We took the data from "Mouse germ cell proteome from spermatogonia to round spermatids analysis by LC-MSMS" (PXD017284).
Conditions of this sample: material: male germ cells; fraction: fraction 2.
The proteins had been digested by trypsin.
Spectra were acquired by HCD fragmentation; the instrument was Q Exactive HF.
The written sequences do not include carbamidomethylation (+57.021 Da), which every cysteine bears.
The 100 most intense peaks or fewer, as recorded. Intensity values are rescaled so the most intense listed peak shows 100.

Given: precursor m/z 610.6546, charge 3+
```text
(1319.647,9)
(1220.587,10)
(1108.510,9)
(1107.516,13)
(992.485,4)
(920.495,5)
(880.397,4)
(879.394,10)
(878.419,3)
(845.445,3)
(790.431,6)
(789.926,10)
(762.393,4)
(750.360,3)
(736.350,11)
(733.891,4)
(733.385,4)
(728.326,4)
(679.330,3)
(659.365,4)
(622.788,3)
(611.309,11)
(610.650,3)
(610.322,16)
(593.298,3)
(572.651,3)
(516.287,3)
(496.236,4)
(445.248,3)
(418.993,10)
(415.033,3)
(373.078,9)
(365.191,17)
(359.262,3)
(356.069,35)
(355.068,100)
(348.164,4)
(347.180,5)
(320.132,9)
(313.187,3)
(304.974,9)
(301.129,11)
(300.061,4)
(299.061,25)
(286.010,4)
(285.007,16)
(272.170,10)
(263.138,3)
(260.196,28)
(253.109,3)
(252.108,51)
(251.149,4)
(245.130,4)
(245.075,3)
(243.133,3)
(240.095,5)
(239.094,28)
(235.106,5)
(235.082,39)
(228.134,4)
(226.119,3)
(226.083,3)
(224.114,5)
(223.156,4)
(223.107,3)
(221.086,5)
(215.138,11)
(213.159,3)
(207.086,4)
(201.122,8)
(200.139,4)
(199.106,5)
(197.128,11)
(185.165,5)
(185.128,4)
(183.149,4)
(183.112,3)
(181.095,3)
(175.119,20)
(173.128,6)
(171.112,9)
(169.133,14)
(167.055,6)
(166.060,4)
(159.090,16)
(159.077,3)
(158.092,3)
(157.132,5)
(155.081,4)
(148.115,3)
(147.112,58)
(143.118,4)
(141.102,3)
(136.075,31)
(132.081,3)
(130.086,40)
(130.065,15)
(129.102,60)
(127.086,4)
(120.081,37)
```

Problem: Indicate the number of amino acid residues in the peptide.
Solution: It has 15 residues.

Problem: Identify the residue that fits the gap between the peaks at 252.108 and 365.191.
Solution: The gap is 113.083, which matches leucine or isoleucine (L/I), residue mass 113.084.

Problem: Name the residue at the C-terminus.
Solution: Lysine (K)

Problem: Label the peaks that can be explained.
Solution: 129.102: y1-H2O | 130.086: y1-NH3 | 136.075: Y immonium | 147.112: y1 | 148.115: y1 isotope | 224.114: a2 | 235.082: b2-NH3 | 252.108: b2 | 253.109: b2 isotope | 260.196: y2 | 347.180: b3-H2O | 348.164: b3-NH3 | 359.262: y3 | 365.191: b3 | 496.236: b4 | 610.650: precursor 3+ | 733.385: y12 2+ | 733.891: y12 2+ isotope | 736.350: b12 2+ | 789.926: y13 2+ | 790.431: y13 2+ isotope

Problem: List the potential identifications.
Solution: {"NHLMYAVREEVEVLK": "99%"}

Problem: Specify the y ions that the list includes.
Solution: y1, y2, y3, y12 and y13.

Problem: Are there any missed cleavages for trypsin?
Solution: missed=1; after R8.

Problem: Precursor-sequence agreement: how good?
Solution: The computed m/z is 610.6575; the error is therefore -4.7 ppm.